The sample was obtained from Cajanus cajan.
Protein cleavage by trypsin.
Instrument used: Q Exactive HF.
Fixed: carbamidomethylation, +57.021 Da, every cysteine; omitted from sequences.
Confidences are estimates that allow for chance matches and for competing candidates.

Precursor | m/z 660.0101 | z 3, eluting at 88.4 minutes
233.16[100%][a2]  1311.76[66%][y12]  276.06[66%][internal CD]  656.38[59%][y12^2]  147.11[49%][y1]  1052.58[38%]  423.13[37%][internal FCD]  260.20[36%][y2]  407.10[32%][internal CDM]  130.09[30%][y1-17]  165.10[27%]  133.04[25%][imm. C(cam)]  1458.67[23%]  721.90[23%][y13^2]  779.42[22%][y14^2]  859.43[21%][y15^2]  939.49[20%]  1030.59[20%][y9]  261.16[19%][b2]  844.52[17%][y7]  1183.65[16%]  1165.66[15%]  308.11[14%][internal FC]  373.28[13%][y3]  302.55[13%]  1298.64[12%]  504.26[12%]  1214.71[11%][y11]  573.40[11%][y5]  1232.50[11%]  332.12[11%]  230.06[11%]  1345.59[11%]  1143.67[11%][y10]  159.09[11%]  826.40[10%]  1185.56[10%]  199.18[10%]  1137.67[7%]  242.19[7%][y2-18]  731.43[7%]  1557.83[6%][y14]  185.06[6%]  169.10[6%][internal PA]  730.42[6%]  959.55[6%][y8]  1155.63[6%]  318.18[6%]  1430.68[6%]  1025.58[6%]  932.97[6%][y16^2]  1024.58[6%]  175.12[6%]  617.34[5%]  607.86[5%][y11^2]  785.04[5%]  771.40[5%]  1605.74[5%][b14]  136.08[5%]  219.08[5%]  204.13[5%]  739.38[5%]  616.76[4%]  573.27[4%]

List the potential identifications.
IFCDMPALADRDSILLK
Est. probability: 99%
Other contenders: none close